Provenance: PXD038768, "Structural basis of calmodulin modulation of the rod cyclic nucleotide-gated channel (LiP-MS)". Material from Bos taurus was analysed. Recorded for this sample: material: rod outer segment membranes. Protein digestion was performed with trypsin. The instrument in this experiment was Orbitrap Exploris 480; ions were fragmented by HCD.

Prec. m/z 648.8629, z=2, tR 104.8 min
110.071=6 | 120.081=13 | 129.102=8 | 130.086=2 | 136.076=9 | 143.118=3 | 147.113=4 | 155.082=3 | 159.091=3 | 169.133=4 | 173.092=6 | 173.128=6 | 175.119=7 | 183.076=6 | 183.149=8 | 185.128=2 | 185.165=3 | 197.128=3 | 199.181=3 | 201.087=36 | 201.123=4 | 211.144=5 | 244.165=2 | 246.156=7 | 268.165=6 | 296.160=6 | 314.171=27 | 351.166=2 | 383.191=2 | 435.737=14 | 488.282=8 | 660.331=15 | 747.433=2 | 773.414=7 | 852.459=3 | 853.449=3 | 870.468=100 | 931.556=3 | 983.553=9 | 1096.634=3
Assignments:
* 870.468 = y8
* 201.087 = b2
* 314.171 = b3
* 660.331 = y6
* 435.737 = y8²⁺
* 983.553 = y9
* 488.282 = y4
* 183.149 = internal-LP-CO
* 175.119 = y1
* 773.414 = y7
* 246.156 = y2
* 268.165 = internal-PLG
* 296.160 = b3-H2O
* 173.092 = a2
* 183.076 = b2-H2O
* 211.144 = internal-LP
* 852.459 = y8-H2O
* 853.449 = y8-NH3
* 1096.634 = y10
* 383.191 = internal-PLGD
* 185.128 = internal-AL
Assignment: EALLPLGDLEAR
Assignment confidence: 0.99
Alternatives: none found
Modifications: none
Calculated monoisotopic mass: 1295.7085 Da
Precursor mass error: +2.1 ppm
Cleavages seen: 8 of 11
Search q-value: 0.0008
Protein's organism: Bos taurus
Neutral mass: 1295.711 Da
Order not fixed by the main ion series: E1-A2, G7-D8, L9-E10